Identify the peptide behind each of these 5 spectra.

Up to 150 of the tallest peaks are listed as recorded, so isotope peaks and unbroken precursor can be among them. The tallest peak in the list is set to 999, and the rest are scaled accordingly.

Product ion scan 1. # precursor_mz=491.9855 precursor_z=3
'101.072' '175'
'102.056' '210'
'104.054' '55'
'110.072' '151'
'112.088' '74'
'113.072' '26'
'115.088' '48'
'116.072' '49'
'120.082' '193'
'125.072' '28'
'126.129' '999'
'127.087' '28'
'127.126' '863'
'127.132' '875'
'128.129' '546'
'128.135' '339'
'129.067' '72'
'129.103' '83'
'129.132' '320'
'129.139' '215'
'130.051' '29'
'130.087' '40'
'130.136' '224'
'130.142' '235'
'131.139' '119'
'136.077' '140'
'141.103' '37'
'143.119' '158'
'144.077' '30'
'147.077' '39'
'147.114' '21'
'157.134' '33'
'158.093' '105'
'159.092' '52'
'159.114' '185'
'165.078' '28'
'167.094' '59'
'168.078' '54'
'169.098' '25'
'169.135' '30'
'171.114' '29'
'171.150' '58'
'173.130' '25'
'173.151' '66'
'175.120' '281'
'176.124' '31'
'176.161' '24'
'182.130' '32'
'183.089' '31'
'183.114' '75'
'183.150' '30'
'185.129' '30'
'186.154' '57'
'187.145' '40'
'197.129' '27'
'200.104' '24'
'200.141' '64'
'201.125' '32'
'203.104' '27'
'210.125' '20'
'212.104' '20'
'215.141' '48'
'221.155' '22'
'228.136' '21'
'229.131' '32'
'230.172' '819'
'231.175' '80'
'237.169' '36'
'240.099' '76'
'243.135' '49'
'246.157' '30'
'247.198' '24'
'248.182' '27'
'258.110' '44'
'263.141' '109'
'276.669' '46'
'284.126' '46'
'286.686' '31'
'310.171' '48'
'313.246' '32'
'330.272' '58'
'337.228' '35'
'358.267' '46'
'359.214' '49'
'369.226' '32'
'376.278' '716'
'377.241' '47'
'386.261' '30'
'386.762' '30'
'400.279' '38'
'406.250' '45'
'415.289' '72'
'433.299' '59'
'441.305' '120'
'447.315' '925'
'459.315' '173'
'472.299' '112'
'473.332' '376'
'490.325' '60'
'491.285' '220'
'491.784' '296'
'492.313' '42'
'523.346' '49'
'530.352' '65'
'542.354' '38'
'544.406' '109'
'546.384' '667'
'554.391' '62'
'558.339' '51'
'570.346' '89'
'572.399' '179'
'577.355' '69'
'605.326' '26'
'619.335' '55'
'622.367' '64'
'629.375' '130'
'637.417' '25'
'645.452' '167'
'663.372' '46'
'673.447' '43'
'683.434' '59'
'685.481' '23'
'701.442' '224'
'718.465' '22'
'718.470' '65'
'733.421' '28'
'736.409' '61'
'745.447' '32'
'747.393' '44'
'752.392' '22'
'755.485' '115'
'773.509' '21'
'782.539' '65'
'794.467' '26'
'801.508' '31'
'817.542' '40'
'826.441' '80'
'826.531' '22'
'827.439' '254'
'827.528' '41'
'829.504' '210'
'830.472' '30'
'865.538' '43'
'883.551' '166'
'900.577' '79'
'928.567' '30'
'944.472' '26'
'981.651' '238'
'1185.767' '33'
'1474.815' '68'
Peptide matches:
* K(+229.16)TLEQVVAK(+229.16)	95%
Elemental formula: C61[13C]8H122N14[15N]2O18
Backbone bonds with an ion: 7 of 8
Identified fragments:
y1 376.278
y2 447.315
y3 546.384
y4 645.452
y5 773.509
b2 459.315
b3 572.399
b4 701.442
b5 829.504
b6 928.567
y1-H2O 358.267
b2-H2O 441.305
b2-H2O^2 221.155
b3-H2O 554.391
b4-H2O 683.434
b5-H2O^2 406.250
a1 330.272
a3 544.406
a4 673.447
a5 801.508
a6 900.577
imm. Q 101.072
imm. E 102.056
tag ion 230.172
reporter 126.129
reporter 127.126
reporter 127.132
reporter 128.129
reporter 128.135
reporter 129.132
reporter 129.139
reporter 130.136
reporter 130.142
reporter 131.139
tag ion M+1 231.175

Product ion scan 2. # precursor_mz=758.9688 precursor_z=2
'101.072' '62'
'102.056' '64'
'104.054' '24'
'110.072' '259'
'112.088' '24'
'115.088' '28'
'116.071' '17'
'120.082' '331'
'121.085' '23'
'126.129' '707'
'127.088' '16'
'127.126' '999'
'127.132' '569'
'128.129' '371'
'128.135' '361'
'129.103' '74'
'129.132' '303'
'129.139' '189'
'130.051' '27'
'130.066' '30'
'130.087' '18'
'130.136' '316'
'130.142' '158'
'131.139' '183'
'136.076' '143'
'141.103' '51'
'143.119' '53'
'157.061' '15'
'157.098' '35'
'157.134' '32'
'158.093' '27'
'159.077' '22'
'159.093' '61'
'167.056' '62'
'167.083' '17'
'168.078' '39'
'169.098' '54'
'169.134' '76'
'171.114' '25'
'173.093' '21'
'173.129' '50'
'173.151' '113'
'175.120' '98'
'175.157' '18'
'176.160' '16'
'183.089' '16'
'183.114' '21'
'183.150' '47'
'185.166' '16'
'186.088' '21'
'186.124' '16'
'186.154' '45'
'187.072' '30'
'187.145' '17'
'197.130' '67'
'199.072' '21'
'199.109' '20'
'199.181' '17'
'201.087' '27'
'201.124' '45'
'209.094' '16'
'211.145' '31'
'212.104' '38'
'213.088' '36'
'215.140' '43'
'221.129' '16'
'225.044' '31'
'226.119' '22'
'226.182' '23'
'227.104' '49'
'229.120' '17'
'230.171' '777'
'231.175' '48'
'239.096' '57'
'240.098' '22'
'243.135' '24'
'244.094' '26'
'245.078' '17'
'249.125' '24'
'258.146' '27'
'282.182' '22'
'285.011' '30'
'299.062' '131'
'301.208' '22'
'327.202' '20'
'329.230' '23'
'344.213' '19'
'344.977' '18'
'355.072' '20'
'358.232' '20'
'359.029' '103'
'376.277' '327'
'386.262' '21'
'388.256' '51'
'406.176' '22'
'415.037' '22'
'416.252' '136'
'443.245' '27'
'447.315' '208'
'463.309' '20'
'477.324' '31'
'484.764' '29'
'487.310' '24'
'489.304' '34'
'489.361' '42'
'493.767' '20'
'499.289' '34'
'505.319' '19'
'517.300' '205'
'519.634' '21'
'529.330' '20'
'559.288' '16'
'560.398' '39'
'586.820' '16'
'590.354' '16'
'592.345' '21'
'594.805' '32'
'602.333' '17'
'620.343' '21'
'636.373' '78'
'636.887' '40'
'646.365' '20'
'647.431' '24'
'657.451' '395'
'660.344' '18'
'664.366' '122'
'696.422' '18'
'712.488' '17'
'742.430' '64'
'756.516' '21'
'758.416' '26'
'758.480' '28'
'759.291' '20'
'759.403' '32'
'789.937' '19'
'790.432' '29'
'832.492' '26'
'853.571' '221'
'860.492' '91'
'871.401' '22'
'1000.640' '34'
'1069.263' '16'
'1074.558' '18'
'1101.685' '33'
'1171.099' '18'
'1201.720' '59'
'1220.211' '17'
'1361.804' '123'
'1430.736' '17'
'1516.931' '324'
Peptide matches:
* (+229.16)-WTFPVPLAK(+229.16)	99%
Elemental formula: C70[13C]8H119N13[15N]2O15
Backbone bonds with an ion: 8 of 8
Identified fragments:
y1 376.277
y2 447.315
y3 560.398
y4 657.451
y4^2 329.230
y5 756.516
y6 853.571
y7 1000.640
y8 1101.685
b1 416.252
b2 517.300
b3 664.366
b5 860.492
b2-H2O 499.289
b3-H2O 646.365
a1 388.256
a2 489.304
a3 636.373
a5 832.492
prec 1516.931
internal PLA 282.182
imm. F 120.082
imm. W 159.093
tag ion 230.171
reporter 126.129
reporter 127.126
reporter 127.132
reporter 128.129
reporter 128.135
reporter 129.132
reporter 129.139
reporter 130.136
reporter 130.142
reporter 131.139
imm. F M+1 121.085
tag ion M+1 231.175

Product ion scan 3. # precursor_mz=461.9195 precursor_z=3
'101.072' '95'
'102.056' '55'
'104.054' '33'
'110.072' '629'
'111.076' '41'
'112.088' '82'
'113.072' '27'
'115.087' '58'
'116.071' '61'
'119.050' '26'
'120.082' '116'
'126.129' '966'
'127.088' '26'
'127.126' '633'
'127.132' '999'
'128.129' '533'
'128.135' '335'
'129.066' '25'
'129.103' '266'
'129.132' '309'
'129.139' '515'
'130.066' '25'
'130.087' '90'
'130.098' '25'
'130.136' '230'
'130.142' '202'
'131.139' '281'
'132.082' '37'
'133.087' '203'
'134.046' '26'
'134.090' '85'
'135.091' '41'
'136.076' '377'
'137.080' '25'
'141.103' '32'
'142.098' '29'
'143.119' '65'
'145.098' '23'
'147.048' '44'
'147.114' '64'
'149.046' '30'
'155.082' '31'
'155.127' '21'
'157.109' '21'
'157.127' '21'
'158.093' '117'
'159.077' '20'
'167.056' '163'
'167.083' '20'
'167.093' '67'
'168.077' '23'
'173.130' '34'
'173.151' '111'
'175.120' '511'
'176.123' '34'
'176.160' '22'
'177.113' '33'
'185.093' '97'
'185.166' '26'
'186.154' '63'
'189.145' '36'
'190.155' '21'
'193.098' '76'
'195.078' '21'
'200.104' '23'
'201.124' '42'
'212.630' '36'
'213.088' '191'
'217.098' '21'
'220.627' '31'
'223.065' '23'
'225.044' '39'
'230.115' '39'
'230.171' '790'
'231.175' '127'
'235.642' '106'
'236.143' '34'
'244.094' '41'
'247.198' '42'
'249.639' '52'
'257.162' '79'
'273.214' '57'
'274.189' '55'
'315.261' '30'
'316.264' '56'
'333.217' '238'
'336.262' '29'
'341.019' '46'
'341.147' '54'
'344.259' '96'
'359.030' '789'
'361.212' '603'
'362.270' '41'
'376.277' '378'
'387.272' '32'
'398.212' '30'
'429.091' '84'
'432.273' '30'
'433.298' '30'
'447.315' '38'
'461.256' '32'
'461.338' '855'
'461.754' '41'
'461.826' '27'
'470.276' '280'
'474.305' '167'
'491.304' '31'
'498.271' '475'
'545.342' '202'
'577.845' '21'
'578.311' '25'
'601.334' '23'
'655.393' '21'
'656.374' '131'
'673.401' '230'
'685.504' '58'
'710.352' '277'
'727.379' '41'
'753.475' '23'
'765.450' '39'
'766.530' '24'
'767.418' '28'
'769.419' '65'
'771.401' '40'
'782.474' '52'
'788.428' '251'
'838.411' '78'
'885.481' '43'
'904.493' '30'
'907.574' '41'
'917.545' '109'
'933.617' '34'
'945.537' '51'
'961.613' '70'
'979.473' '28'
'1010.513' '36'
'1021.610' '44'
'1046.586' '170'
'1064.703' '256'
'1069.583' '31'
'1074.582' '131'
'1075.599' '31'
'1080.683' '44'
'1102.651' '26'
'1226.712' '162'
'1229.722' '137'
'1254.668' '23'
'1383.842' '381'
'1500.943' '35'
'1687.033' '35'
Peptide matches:
* (+229.16)-MHPDQASLVR at M+1	99%
Elemental formula: C56[13C]4H100N17[15N]O17S
Backbone bonds with an ion: 9 of 9
Identified fragments:
y1 175.120
y2 274.189
y3 387.272
y4 474.305
y5 545.342
y6 673.401
y7 788.428
y8 885.481
b1 361.212
b2 498.271
b2^2 249.639
b4 710.352
b5 838.411
y1-H2O 157.109
y1-NH3 158.093
y2-NH3 257.162
y6-H2O 655.393
y6-NH3 656.374
y7-NH3 771.401
a1 333.217
a2 470.276
internal PDQ 341.147
imm. Q 101.072
imm. M 104.054
imm. H 110.072
imm. R-NH3 112.088
tag ion 230.171
reporter 126.129
reporter 127.126
reporter 127.132
reporter 128.129
reporter 128.135
reporter 129.132
reporter 129.139
reporter 130.136
reporter 130.142
reporter 131.139
imm. H M+1 111.076
y1 M+1 176.123
tag ion M+1 231.175

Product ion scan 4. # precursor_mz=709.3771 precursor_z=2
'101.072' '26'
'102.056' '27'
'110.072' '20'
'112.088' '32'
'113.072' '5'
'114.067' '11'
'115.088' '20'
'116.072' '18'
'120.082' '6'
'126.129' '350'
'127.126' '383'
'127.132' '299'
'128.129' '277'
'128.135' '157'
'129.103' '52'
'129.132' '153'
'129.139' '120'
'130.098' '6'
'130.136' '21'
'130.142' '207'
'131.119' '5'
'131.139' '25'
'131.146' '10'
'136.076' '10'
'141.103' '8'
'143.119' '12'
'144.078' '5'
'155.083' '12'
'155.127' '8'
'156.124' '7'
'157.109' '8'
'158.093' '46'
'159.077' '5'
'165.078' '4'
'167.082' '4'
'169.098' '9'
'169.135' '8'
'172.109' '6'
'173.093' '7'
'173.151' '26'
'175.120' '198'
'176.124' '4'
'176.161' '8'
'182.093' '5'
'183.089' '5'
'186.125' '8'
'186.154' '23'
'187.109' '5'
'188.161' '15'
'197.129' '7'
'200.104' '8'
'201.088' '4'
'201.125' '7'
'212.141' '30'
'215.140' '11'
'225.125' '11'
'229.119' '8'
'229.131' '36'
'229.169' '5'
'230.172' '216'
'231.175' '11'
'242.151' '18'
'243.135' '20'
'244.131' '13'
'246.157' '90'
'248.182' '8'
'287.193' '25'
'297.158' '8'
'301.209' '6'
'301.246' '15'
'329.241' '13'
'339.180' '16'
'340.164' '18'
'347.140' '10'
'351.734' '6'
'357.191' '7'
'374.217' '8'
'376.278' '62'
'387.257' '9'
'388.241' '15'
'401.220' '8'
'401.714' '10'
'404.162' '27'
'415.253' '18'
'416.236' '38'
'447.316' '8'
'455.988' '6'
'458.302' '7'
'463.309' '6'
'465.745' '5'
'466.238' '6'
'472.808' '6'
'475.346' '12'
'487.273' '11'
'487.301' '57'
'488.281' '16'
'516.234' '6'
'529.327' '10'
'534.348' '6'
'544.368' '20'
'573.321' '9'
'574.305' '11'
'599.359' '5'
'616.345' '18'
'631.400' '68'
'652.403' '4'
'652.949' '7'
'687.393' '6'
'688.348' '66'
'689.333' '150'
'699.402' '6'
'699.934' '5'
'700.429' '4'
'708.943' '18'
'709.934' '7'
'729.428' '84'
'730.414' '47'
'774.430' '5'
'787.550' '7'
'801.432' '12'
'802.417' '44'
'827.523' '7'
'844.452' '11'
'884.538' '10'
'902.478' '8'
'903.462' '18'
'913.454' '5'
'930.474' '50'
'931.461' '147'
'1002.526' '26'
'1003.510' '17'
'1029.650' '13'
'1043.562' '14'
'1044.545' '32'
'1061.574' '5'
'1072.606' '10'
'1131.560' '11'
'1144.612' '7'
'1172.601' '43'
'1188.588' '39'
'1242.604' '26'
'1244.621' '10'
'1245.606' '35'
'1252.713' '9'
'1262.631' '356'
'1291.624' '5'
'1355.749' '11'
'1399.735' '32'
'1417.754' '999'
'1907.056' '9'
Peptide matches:
* (+229.16)-GQ(+0.98)ASDIEIQAR	98%
Elemental formula: C56[13C]4H101N16[15N]O22
Backbone bonds with an ion: 10 of 10
Identified fragments:
y1 175.120
y2 246.157
y3 374.217
y4 487.301
y5 616.345
y6 729.428
y7 844.452
y9 1002.526
y10 1131.560
b1 287.193
b2 416.236
b3 487.273
b4 574.305
b5 689.333
b6 802.417
b7 931.461
b8 1044.545
b9 1172.601
y1-H2O 157.109
y1-NH3 158.093
y2-NH3 229.131
y3-NH3 357.191
b7-H2O 913.454
a2 388.241
a7 903.462
a9 1144.612
prec 1417.754
imm. Q 101.072
imm. E 102.056
imm. R-NH3 112.088
tag ion 230.172
reporter 126.129
reporter 127.126
reporter 127.132
reporter 128.129
reporter 128.135
reporter 129.132
reporter 129.139
reporter 130.136
reporter 130.142
reporter 131.139
reporter 131.146
y1 M+1 176.124
tag ion M+1 231.175

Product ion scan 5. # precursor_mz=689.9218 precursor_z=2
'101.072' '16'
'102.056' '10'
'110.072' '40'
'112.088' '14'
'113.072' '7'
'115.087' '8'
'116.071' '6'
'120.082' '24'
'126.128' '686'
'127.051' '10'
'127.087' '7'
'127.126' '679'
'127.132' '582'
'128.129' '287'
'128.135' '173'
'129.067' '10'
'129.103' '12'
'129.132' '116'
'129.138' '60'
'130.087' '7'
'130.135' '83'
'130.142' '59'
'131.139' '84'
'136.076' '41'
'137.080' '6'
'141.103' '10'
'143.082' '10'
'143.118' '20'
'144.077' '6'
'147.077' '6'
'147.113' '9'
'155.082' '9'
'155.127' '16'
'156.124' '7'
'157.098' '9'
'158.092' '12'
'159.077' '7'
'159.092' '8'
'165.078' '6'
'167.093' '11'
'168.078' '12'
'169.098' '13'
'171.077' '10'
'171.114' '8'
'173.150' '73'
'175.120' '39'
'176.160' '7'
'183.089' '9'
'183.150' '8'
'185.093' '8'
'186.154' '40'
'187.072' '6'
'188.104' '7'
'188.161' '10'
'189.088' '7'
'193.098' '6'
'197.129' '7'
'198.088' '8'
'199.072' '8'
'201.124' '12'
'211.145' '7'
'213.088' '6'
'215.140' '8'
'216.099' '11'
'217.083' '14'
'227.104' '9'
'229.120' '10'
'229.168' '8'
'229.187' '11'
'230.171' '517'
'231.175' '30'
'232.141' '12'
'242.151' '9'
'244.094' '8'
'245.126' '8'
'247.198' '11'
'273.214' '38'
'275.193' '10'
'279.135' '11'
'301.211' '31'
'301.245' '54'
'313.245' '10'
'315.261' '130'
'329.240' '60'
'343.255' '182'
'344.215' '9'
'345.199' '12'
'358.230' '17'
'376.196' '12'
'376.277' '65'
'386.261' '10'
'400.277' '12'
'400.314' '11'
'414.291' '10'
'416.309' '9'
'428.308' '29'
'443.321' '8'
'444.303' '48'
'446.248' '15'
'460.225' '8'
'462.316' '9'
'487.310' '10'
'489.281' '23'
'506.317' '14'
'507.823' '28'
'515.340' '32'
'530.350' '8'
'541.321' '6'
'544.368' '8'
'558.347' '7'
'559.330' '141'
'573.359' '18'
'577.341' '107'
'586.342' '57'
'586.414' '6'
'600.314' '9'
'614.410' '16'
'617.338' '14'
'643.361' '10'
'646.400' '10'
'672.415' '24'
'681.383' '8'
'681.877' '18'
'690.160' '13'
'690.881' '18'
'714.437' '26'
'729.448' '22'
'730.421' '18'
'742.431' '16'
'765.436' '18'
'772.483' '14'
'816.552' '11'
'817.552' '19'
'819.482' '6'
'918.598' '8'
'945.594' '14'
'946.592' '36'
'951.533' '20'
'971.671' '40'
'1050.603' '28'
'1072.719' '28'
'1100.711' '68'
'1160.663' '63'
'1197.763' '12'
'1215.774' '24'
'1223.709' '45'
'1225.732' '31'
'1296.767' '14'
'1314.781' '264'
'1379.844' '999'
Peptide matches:
* (+229.16)-VVSVK(+229.16)EPY	85%
Elemental formula: C59[13C]8H109N11[15N]2O17
Backbone bonds with an ion: 7 of 7
Identified fragments:
y2 279.135
y4 765.436
y6 951.533
y7 1050.603
b1 329.240
b2 428.308
b3 515.340
b4 614.410
b5 971.671
b6 1100.711
b7 1197.763
a1 301.245
a2 400.314
a4 586.414
a6 1072.719
imm. E 102.056
imm. Y 136.076
tag ion 230.171
reporter 126.128
reporter 127.126
reporter 127.132
reporter 128.129
reporter 128.135
reporter 129.132
reporter 129.138
reporter 130.135
reporter 130.142
reporter 131.139
imm. Y M+1 137.080
tag ion M+1 231.175

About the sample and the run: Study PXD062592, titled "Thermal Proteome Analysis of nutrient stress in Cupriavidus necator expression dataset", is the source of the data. The origin of the sample is Cupriavidus necator H16. Enzyme used for proteolysis: trypsin. Mass spectrometer: Q Exactive. Multiply charged fragments may be listed at their singly charged m/z, since the data were charge-deconvoluted.